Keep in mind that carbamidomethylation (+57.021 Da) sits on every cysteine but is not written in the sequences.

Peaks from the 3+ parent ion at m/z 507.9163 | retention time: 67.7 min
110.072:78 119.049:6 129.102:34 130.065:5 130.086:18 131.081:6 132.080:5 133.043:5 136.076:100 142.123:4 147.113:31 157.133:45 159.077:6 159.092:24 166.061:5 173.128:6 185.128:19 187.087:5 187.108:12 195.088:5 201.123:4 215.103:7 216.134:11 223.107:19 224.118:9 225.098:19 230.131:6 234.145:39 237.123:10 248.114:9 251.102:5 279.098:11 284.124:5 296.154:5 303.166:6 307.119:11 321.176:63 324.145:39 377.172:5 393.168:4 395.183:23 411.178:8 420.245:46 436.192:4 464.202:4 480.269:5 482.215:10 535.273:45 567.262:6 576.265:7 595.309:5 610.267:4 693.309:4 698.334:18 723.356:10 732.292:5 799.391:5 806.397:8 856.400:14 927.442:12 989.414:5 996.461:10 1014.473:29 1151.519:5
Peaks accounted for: y(1) at 147.113, y(2) at 234.145, y(3) at 321.176, y(4) at 420.245, y(5) at 535.273, y(6) at 698.334, y(8) at 856.400, y(9) at 927.442, y(10) at 1014.473, y(11)++ at 576.265, b(2) at 185.128, b(7) at 723.356, y(1)-H2O at 129.102, y(1)-NH3 at 130.086, y(2)-H2O at 216.134, y(3)-H2O at 303.166, y(10)-H2O at 996.461, y(11)-H2O++ at 567.262, b(8)-H2O at 806.397, a(2) at 157.133, int. SA-CO at 131.081, int. SA at 159.077, int. VS at 187.108, int. DV at 215.103, int. HS at 225.098, int. YD-CO at 251.102, int. YD at 279.098, int. WH at 324.145, int. WHS-H2O at 393.168, int. AWH at 395.183, int. WHS at 411.178, int. AWHS at 482.215, H immonium at 110.072, Y immonium at 136.076, W immonium at 159.092
Top candidate: LAWHSAGTYDVSSK
Confidence: 99%
PTMs: none
Molecular formula: C68H100N18O22
Mass error: +0.7 ppm
Bond coverage: 12 of 13
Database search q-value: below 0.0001
Precursor neutral mass: 1520.727 Da

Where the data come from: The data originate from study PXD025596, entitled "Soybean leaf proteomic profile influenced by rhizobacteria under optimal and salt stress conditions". The material is from Glycine max. Proteins were proteolysed with trypsin. Measurements were performed with Q Exactive HF as the instrument.